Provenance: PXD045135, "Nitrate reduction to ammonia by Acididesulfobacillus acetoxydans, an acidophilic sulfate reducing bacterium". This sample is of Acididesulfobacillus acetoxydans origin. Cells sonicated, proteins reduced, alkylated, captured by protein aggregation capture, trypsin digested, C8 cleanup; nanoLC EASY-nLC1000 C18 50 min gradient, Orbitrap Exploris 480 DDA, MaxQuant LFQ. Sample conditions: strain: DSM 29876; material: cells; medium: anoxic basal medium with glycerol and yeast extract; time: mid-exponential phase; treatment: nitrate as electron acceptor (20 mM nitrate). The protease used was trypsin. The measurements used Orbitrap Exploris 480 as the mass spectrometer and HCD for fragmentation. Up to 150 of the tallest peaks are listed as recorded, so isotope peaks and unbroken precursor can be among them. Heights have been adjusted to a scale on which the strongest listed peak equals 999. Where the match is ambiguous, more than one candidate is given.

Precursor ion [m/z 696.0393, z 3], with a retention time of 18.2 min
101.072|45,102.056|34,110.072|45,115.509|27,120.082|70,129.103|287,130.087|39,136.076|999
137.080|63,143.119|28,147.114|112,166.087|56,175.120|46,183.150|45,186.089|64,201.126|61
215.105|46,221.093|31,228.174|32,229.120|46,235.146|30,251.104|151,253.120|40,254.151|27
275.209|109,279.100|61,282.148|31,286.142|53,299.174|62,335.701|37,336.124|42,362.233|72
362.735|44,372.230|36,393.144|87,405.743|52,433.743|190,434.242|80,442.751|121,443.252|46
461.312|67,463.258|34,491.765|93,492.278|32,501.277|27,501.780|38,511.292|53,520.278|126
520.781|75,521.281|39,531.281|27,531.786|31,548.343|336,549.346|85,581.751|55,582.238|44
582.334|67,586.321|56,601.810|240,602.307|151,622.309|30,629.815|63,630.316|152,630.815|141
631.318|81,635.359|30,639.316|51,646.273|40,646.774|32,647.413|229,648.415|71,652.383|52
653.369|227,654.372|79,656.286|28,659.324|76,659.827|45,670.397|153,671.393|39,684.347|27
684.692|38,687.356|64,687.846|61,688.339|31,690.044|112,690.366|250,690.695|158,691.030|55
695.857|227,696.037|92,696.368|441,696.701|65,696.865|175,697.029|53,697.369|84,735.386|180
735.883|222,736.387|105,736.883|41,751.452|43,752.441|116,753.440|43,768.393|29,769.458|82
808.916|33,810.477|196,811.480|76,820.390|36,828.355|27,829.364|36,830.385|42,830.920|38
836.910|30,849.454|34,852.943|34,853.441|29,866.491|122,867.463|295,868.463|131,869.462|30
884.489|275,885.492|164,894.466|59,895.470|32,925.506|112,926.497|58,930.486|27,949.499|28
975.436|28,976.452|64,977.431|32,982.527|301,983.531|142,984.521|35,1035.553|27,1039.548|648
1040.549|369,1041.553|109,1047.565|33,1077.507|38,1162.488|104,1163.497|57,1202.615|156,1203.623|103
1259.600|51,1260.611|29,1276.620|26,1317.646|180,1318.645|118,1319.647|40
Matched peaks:
- 101.072: a1+
- 129.103: y1-H2O+
- 130.087: y1-NH3+
- 136.076: immonium Y
- 137.080: immonium Y iso1
- 147.114: y1+
- 186.089: b2+
- 215.105: int VD
- 221.093: int YG
- 228.174: int VK
- 251.104: int DY-CO
- 275.209: y2+
- 279.100: int DY
- 282.148: b3-NH3+
- 286.142: int AVD
- 299.174: b3+
- 335.701: b7++
- 336.124: int DYG
- 372.230: int KTAA
- 393.144: int DYGG
- 405.743: y7++
- 433.743: b9-H2O++
- 434.242: b9-H2O++ iso1
- 442.751: b9++
- 443.252: b9++ iso1
- 461.312: y4+
- 463.258: y8++
- 491.765: y9++
- 511.292: b5-NH3+
- 520.278: y10++
- 520.781: y10++ iso1
- 521.281: y10++ iso2
- 548.343: y5+
- 549.346: y5+ iso1
- 582.334: b6-NH3+
- 601.810: y11++
- 602.307: y11++ iso1
- 629.815: b13-H2O++
- 647.413: y6+
- 648.415: y6+ iso1
- 652.383: b7-H2O+
- 653.369: b7-NH3+
- 654.372: b7-NH3+ iso1
- 659.324: y12++
- 659.827: y12++ iso1
- 670.397: b7+
- 690.366: p-NH3+++
- 690.695: p-NH3+++ iso1
- 691.030: p-NH3+++ iso2
- 696.037: p+++
- 751.452: b8-H2O+
- 752.441: b8-NH3+
- 753.440: b8-NH3+ iso1
- 769.458: b8+
- 810.477: y7+
- 811.480: y7+ iso1
- 867.463: b9-NH3+
- 868.463: b9-NH3+ iso1
- 869.462: b9-NH3+ iso2
- 884.489: b9+
- 885.492: b9+ iso1
- 894.466: y17++
- 925.506: y8+
- 982.527: y9+
- 983.531: y9+ iso1
- 1039.548: y10+
- 1040.549: y10+ iso1
- 1041.553: y10+ iso2
- 1202.615: y11+
- 1203.623: y11+ iso1
- 1259.600: b13-NH3+
- 1260.611: b13-NH3+ iso1
- 1276.620: b13+
- 1317.646: y12+
- 1318.645: y12+ iso1
- 1319.647: y12+ iso2
Best hit: QGIKTAAVDYGGDYVSSVKK (confidence 99%)
Mods: none | Molecular formula: C92H148N24O31 | Share of listed intensity explained: 68% | Bonds covered: 14 of 19 | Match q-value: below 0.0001 | Observed mass: 2085.096 Da | Residues the ladder does not order: Q1-G2, K4-A7, S17-V18